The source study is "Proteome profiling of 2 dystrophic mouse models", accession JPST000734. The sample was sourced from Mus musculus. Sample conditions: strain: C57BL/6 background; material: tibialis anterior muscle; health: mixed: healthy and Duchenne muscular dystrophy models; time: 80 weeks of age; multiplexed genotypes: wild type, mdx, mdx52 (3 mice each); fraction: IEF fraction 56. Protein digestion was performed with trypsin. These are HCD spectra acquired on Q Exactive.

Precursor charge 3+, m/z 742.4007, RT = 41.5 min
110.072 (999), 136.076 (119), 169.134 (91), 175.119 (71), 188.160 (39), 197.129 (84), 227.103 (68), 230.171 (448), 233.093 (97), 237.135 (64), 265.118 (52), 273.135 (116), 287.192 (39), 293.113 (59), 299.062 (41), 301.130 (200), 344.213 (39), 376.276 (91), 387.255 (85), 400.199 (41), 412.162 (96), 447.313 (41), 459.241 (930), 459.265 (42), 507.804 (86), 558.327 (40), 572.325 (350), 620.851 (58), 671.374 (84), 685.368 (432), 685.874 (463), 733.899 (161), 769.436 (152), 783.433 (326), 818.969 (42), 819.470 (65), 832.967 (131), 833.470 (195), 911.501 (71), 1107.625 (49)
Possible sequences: unknown
Neutral mass: 2224.180 Da